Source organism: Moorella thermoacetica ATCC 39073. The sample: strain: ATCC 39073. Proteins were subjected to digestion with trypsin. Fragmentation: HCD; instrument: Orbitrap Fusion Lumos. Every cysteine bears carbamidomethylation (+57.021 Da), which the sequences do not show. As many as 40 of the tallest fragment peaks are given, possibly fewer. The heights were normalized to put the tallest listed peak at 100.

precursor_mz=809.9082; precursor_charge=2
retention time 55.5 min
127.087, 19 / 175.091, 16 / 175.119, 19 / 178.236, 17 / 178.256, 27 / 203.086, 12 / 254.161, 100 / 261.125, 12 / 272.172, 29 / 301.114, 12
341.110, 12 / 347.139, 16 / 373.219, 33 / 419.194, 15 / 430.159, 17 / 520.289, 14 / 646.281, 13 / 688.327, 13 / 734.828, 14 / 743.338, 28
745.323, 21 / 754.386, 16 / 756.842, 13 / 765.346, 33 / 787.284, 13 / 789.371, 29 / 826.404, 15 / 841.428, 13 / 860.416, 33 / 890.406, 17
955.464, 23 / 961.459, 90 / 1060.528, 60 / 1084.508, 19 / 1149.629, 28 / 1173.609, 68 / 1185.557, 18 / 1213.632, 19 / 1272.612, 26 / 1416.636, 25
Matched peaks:
* 175.119 = y1
* 254.161 = y2-H2O
* 272.172 = y2
* 347.139 = b4
* 688.327 = y6
* 789.371 = y7
* 860.416 = y8
* 961.459 = y9
* 1060.528 = y10
* 1173.609 = y11
Likeliest peptide: GGTMVLVTATASEEPR
Confidence: 0.99
Calculated mass: 1617.8032 Da | Precursor error: -0.8 ppm | Termini: one end was not made by the enzyme